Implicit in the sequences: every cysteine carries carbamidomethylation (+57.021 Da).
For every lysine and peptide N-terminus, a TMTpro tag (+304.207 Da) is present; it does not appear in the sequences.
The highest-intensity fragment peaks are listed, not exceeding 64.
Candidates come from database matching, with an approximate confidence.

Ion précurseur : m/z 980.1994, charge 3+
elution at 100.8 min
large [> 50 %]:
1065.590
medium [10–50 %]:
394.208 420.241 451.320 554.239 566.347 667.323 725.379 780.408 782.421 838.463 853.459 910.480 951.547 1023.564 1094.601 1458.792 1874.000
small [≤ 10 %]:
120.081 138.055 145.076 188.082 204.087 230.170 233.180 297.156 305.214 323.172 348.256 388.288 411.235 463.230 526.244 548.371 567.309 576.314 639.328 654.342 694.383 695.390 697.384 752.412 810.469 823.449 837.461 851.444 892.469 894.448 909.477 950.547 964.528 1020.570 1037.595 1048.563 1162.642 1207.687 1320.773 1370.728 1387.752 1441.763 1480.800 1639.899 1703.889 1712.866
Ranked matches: {"N[+0.9840]FSAIINPPQACILAIGASEDK": 0.99}
Modified residues: deamidation on N1 | Formula: C118[13C]14H214N28[15N]4O40S | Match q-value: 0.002 | From protein: Dihydrolipoyllysine-residue acetyltransferase component of pyruvate dehydrogenase complex, mitochondrial (Dlat, P08461) | Protein's organism: Rattus norvegicus | Neutral mass: 2937.576 Da
Marked peaks: 451.320 -> y1, 566.347 -> y2, 695.390 -> y3, 782.421 -> y4, 853.459 -> y5, 910.480 -> y6, 1023.564 -> y7, 1094.601 -> y8, 1207.687 -> y9, 1320.773 -> y10, 1480.800 -> y11, 1874.000 -> y15, 420.241 -> b1, 567.309 -> b2, 654.342 -> b3, 725.379 -> b4, 838.463 -> b5, 951.547 -> b6, 1065.590 -> b7, 1162.642 -> b8, 1387.752 -> b10, 1458.792 -> b11, 892.469 -> y6-H2O, 1048.563 -> b7-NH3, 1370.728 -> b10-NH3, 1441.763 -> b11-NH3, 697.384 -> a4, 810.469 -> a5, 1037.595 -> a7, 297.156 -> int. PQA, 323.172 -> int. PPQ, 394.208 -> int. PPQA, 554.239 -> int. PPQAC, 667.323 -> int. PPQACI, 120.081 -> immonium F, 305.214 -> tag ion

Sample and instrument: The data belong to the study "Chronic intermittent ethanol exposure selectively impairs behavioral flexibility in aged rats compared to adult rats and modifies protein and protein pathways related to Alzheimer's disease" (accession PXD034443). Organism: Rattus norvegicus. Conditions of this sample: material: hippocampus; time: aged (70 weeks old at start); tmt mix: ethanol gavage and water gavage rats; fraction: 11. Peptides were produced with trypsin as the protease. Spectrometer: Q Exactive HF.